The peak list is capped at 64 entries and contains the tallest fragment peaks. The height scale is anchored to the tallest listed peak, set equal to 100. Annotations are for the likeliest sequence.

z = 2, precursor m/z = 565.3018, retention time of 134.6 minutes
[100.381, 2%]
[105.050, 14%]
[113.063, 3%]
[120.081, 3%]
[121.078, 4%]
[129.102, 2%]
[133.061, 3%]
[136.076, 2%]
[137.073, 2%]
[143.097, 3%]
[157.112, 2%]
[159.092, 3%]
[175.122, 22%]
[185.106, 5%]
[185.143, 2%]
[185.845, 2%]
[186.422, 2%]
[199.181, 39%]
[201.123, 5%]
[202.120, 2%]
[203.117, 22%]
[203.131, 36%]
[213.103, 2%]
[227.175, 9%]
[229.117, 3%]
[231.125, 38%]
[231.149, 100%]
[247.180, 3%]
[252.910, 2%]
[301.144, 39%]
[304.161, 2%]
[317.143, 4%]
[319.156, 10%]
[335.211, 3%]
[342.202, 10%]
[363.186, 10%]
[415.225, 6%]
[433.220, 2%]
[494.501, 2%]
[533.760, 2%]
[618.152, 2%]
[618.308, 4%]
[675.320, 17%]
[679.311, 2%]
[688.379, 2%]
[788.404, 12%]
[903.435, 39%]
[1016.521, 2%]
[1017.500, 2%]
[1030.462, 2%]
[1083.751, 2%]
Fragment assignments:
  175.122 y1
  304.161 y2
  618.308 y4
  675.320 y5
  788.404 y6
  903.435 y7
  1016.521 y8
  227.175 b2
  342.202 b3
  301.144 y4-NH3++
  199.181 a2
  159.092 Imm-W
Leading candidate: LIDLGWQER, probability 99%
Modified residues: none
Mass error: -3.3 ppm
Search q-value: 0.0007
Protein: UDP-glucose 4,6-dehydratase (LOC112277341, A0A2K1IDV2)
Location: 303-311
Species: Physcomitrium patens
Neutral mass: 1128.589 Da

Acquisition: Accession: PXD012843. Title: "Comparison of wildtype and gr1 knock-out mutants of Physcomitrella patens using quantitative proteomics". The sample was prepared from Physcomitrium patens. Sample conditions: material: protonema; treatment: high light; time: 1 h; mixed genotypes: wild type background (plastid roGFP2 sensor line) and gr1 knockout. Protein cleavage by trypsin. Instrument and fragmentation method: Q Exactive, HCD.